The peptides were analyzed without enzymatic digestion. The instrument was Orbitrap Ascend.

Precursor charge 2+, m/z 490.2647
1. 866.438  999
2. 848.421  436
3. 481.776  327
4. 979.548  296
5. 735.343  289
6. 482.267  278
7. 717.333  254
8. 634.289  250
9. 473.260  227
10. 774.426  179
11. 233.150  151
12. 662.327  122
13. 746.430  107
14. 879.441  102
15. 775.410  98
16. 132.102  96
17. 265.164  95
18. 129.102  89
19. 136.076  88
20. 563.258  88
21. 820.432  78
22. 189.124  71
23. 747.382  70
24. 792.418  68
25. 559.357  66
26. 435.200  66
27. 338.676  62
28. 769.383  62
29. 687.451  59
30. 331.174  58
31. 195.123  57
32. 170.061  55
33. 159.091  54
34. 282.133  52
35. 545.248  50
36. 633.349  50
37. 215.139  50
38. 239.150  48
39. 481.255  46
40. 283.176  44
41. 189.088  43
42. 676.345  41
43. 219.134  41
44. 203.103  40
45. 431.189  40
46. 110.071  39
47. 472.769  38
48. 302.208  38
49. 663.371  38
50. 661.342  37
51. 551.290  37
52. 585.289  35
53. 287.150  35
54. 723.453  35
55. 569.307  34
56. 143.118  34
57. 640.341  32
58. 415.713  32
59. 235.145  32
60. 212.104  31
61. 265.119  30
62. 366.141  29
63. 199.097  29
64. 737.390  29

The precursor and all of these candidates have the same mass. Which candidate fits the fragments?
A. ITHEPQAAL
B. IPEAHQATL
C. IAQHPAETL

Answer: B, IPEAHQATL.

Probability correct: 0.98
Peak identities: 110.071 imm(H); 132.102 y1+; 215.139 y2-H2O+; 233.150 y2+; 338.676 b6++; 415.713 b8-H2O++; 435.200 internal PEAH; 481.255 prec-H2O++; 551.290 y5-H2O+; 563.258 internal PEAHQ; 569.307 y5+; 640.341 y6+; 676.345 b6+; 747.382 b7+; 769.383 y7+; 820.432 a8+; 848.421 b8+; 866.438 y8+